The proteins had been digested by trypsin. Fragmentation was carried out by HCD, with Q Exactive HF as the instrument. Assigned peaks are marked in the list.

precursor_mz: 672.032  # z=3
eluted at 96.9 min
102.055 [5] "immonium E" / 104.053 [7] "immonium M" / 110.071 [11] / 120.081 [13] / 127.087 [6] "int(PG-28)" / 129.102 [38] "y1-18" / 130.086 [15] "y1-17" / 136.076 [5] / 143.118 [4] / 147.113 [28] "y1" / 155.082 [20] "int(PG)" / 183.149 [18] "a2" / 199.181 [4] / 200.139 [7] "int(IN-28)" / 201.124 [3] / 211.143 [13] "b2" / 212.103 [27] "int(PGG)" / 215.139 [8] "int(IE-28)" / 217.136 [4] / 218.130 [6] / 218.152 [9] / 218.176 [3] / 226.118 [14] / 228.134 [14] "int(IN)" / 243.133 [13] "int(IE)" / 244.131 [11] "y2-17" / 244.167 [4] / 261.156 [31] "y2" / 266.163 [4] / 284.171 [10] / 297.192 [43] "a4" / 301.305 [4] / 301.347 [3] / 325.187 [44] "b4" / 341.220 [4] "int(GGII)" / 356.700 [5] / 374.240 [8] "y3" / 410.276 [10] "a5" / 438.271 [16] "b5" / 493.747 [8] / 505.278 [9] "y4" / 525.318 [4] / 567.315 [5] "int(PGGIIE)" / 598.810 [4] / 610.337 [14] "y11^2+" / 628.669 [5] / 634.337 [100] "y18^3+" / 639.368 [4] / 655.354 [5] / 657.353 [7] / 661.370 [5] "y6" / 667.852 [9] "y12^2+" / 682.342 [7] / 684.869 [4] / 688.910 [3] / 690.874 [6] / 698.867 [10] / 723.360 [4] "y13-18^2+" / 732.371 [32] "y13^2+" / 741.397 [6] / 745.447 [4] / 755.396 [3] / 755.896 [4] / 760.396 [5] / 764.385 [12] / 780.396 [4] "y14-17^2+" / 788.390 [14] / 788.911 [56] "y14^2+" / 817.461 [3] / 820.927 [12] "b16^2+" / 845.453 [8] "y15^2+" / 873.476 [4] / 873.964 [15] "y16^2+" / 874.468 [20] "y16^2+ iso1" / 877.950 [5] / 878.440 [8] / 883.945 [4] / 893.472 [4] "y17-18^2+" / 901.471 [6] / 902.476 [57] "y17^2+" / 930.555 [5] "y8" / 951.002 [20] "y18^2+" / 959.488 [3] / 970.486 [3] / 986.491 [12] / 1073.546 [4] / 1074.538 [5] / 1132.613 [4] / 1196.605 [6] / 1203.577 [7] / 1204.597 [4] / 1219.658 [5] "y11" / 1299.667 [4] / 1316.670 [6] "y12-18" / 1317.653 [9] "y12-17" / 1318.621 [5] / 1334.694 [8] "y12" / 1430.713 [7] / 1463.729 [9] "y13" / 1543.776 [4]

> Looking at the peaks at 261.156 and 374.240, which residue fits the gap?
The difference is 113.084, which corresponds to leucine or isoleucine (L/I), residue mass 113.084.

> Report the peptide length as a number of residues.
19 residues in total.

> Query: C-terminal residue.
That is lysine (K).

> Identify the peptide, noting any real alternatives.
IPGGIIEDSCVLRGVMINK
ID confidence: very strong